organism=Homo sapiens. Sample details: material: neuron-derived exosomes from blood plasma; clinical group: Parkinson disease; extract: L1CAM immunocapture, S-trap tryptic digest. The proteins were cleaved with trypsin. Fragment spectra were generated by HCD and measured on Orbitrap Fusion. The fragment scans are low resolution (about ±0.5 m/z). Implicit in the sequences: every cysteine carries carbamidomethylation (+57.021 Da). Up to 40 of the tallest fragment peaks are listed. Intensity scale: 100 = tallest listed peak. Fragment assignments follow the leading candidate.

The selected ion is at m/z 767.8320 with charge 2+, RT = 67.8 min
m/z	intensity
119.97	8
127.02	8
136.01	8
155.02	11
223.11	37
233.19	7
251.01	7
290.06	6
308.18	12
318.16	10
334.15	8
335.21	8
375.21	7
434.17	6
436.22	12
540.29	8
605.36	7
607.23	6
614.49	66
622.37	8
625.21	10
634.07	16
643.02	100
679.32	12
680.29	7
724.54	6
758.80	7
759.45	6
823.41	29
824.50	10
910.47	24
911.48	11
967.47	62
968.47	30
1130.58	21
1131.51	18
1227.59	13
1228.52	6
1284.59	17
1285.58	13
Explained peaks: imm(Y) 136.01, a2 223.11, b2-H2O 233.19, b2 251.01, b3-H2O 290.06, b3 308.18, y4 436.22, a5 540.29, b6-H2O 607.23, y12^2+ 614.49, y5 622.37, b6 625.21, y13-H2O^2+ 634.07, y13^2+ 643.02, y6 679.32, y14^2+ 724.54, prec-H2O^2+ 758.80, y8 823.41, y8 isotope 824.50, y9 910.47, y9 isotope 911.48, y10 967.47, y10 isotope 968.47, y11 1130.58, y11 isotope 1131.51, y12 1227.59, y12 isotope 1228.52, y13 1284.59, y13 isotope 1285.58
First choice: SYGPYGSGSGWSSSR 99%
PTMs: none; Elemental formula: C66H91N19O24; Calculated monoisotopic mass: 1533.6484 Da; Error: +0.7 ppm; Bond coverage: 10 of 14; Protein match: Hornerin (HRNR, Q86YZ3); Taxon: Homo sapiens; Measured neutral mass: 1533.649 Da; Termini: one end was not made by the enzyme